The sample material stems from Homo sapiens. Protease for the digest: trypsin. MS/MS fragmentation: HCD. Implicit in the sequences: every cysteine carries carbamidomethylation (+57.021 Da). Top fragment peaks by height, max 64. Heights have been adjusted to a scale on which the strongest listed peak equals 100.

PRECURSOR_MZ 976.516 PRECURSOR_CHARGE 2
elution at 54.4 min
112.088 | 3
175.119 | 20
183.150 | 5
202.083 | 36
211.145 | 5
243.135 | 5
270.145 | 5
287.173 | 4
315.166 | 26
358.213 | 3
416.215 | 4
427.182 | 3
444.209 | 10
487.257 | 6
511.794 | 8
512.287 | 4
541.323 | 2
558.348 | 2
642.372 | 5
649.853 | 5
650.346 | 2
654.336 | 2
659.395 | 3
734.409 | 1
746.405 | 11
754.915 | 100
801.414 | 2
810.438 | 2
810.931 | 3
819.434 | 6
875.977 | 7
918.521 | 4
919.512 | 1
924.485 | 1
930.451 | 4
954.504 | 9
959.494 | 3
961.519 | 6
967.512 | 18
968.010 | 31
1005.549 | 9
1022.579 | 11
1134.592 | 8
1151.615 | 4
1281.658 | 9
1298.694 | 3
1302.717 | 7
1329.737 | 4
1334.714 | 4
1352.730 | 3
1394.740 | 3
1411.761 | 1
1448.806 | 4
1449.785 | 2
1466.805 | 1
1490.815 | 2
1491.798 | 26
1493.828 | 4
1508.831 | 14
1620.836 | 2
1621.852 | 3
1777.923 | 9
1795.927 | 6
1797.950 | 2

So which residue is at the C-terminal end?
Residue: arginine (R).

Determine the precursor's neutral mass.
Subtract 1.00728 from the m/z and multiply the result by 2: 1951.017 Da.

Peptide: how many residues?
Length: 16 residues.

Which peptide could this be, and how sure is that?
SNLEPLFESYITNLRR [99%]

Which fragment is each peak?
imm. R-NH3 = 112.088 | y1+ = 175.119 | internal-PL-CO = 183.150 | b2+ = 202.083 | internal-PL = 211.145 | internal-LE = 243.135 | a3+ = 287.173 | b3+ = 315.166 | internal-PLF = 358.213 | a4+ = 416.215 | b4-NH3+ = 427.182 | b4+ = 444.209 | internal-EPLF = 487.257 | y8++ = 511.794 | y4-NH3+ = 541.323 | y4+ = 558.348 | y5-NH3+ = 642.372 | y10++ = 649.853 | b6+ = 654.336 | y5+ = 659.395 | y12-NH3++ = 746.405 | y12++ = 754.915 | b7+ = 801.414 | y13-H2O++ = 810.438 | y13-NH3++ = 810.931 | y13++ = 819.434 | y14++ = 875.977 | y7-NH3+ = 918.521 | y15-NH3++ = 924.485 | b8+ = 930.451 | precursor-H2O++ = 967.512 | precursor-NH3++ = 968.010 | y8-NH3+ = 1005.549 | y8+ = 1022.579 | y9-NH3+ = 1134.592 | y9+ = 1151.615 | y10-NH3+ = 1281.658 | y10+ = 1298.694 | y11-NH3+ = 1394.740 | y11+ = 1411.761 | y12-H2O+ = 1490.815 | y12-NH3+ = 1491.798 | y12+ = 1508.831 | y13-NH3+ = 1620.836 | y13-NH3+ iso1 = 1621.852 | b15+ = 1777.923

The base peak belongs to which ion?
It is y12++ at m/z 754.915: the last 12 residues (PLFESYITNLRR), charge 2+.

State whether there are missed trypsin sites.
Total missed: 1 (after R15).